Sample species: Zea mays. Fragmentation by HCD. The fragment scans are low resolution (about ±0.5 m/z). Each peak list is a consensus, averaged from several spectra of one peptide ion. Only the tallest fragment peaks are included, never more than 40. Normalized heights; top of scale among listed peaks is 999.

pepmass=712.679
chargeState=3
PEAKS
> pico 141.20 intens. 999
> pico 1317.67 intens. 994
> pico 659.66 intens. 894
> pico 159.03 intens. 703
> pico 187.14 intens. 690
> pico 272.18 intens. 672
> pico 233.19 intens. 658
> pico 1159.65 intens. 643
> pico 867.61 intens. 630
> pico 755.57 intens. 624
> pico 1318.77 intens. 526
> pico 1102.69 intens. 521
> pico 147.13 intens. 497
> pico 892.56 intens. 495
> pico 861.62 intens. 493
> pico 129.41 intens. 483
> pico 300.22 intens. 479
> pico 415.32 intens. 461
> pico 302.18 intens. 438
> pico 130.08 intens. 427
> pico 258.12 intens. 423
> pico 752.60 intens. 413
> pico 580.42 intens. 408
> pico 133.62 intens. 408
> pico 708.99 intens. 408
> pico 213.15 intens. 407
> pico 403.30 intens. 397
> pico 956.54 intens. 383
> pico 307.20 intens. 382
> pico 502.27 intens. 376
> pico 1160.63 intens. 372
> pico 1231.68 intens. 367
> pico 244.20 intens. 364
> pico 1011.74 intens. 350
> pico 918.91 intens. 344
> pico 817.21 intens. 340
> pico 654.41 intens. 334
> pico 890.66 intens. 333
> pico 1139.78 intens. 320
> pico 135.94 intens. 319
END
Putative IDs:
1) IWDAFSVSAGPLHTFEAC(+57.02)K	confident, 99%
Modified residues: carbamidomethylation on C18
Formula: C98H142N24O28S
Monoisotopic mass: 2135.0146 Da
Share of listed intensity explained: 56%
Bonds covered: 12 of 18
Identified fragments: y(1)+ 147.13, immonium W 159.03, a(2)+ 272.18, b(2)+ 300.22, y(2)+ 307.20, b(3)+ 415.32, y(14)+++ 502.27, y(10)++ 580.42, y(5)+ 654.41, y(12)++ 659.66, y(13)++ 708.99, y(14)++ 752.60, y(6)+ 755.57, y(16)++ 861.62, y(7)+ 892.56, y(17)++ 918.91, y(9)+ 1102.69, y(10)+ 1159.65, y(10)+ iso1 1160.63, y(12)+ 1317.67, y(12)+ iso1 1318.77